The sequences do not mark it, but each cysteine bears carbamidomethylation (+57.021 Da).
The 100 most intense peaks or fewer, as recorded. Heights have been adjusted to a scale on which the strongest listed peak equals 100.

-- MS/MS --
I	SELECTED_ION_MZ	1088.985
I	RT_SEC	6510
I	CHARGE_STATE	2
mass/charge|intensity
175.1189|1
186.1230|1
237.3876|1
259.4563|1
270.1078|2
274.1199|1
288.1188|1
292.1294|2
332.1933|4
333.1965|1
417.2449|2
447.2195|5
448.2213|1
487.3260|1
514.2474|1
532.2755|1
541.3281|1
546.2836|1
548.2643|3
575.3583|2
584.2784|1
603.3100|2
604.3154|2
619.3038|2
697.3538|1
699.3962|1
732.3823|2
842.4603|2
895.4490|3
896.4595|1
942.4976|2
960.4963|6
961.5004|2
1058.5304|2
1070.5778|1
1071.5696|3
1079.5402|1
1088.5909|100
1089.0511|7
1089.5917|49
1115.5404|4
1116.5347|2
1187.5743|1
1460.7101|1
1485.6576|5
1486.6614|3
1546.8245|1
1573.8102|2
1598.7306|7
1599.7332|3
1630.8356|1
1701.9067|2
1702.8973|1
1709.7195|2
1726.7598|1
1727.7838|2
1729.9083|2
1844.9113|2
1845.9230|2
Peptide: ASEYQLN[Ammonia-loss]DSAGYYLSDLER
How sure: 0.70
Not ruled out: another sequence or form (confidence 0.30)
Fragment matches:
m/z 175.1189: y1
m/z 417.2449: y3
m/z 532.2755: y4
m/z 619.3038: y5
m/z 732.3823: y6
m/z 895.4490: y7
m/z 1058.5304: y8
m/z 1115.5404: y9
m/z 1485.6576: y13
m/z 1598.7306: y14
m/z 1726.7598: y15
m/z 288.1188: b3
m/z 270.1078: b3-H2O
m/z 292.1294: internal-AGY
m/z 896.4595: y7 13C
m/z 1116.5347: y9 13C
m/z 1486.6614: y13 13C
m/z 1599.7332: y14 13C

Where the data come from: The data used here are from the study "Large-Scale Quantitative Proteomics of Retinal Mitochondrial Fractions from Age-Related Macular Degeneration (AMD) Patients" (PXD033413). The sample is from Homo sapiens. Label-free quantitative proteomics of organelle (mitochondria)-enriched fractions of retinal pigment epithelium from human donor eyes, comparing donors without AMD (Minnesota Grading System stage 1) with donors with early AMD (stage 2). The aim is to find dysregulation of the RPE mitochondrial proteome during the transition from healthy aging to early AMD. Recorded for this sample: material: retinal pigment epithelium, organelle-enriched fraction; clinical group: early AMD (Minnesota Grading System stage 2). The sample was digested using trypsin. Spectra were acquired on Orbitrap Fusion Lumos.